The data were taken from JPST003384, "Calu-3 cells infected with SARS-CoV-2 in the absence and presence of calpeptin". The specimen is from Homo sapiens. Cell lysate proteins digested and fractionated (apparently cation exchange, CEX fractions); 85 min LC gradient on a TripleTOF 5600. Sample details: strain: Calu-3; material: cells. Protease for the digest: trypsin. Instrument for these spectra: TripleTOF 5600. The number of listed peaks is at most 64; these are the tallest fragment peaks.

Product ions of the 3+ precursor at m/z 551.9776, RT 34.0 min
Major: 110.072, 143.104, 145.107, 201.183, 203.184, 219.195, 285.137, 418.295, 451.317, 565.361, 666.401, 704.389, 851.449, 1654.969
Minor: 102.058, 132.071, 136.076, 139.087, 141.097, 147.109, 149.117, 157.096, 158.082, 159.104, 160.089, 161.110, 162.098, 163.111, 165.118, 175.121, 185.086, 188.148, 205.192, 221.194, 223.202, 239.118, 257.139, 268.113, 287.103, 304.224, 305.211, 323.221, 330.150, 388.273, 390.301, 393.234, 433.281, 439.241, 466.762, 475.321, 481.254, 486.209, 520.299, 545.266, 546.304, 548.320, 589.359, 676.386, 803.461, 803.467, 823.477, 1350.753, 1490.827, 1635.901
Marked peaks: 451.317 y(1), 565.361 y(2), 666.401 y(3), 803.467 y(4), 418.295 b(1), 475.321 b(2), 589.359 b(3), 704.389 b(4), 851.449 b(5), 393.234 y(4)-18^2, 466.762 y(5)-18^2, 390.301 a(1), 546.304 prec-17^3, 110.072 Imm-H, 305.211 tag ion
Match: [iTRAQ8plex]-LGNDFHTNK[iTRAQ8plex]
Reliability: very strong
Not ruled out: none found
Modified residues: an iTRAQ 8-plex tag on the N-terminus and an iTRAQ 8-plex tag on K9
Formula: C59[13C]14H116N20[15N]2O21
Mass error: +0.8 ppm
Explained intensity: 40%
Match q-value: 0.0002
Protein match: Small ribosomal subunit protein eS17 (RPS17, P08708)
Position in protein: 24-32
Protein's organism: Homo sapiens
Measured neutral mass: 1652.911 Da